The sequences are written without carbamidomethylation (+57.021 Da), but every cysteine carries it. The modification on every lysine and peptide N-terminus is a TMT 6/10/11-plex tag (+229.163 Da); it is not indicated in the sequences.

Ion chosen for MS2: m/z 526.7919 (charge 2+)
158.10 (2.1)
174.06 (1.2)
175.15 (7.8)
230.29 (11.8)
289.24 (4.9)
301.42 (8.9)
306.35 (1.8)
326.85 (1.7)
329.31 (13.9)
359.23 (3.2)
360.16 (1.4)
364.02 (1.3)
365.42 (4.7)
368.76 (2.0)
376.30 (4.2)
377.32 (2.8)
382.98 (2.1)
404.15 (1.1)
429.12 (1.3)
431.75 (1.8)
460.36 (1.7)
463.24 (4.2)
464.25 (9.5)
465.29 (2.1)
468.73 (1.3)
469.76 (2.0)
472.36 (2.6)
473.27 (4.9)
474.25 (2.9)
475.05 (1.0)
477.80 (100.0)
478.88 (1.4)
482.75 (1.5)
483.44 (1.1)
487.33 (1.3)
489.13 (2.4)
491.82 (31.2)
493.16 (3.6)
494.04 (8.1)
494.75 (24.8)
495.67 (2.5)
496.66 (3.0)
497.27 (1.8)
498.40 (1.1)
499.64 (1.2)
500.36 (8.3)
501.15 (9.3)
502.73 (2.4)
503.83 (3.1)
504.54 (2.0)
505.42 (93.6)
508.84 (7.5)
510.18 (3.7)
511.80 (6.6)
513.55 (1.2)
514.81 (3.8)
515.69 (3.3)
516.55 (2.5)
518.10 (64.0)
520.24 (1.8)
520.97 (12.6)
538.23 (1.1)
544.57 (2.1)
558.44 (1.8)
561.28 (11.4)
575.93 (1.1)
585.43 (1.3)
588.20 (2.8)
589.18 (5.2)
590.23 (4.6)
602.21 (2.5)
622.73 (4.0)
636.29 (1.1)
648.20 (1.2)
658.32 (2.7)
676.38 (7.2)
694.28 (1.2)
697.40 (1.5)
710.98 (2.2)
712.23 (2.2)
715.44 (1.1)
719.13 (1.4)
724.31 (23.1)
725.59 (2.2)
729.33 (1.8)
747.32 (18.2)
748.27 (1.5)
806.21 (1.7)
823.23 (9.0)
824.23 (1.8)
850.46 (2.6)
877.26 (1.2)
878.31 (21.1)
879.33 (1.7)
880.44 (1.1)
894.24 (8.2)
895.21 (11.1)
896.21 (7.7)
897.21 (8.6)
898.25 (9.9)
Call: VYPSAMR
Confidence: 99%
Chemical formula: C44[13C]4H78N11[15N]O12S | Error: +0.5 ppm | Bond coverage: 4 of 6 | Observed mass: 1051.569 Da | Order not shown by the fragments: Y2-S4
Identified fragments: y1 175.15, y6 724.31, b1 329.31, b4 676.38, b5 747.32, b6 878.31, y1-NH3 158.10, y3-H2O 359.23, b4-H2O 658.32, a1 301.42, y4 or a2 464.25, y5 or a3 561.28, p-H2O++ 518.10, b5 isotope 748.27, b6 isotope 879.33

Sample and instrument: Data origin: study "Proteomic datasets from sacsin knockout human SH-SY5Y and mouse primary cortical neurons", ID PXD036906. Material from Mus musculus was analysed. Proteins were digested with trypsin. Acquired with CID fragmentation. Fragments were measured at unit resolution, so match them within 0.5 m/z.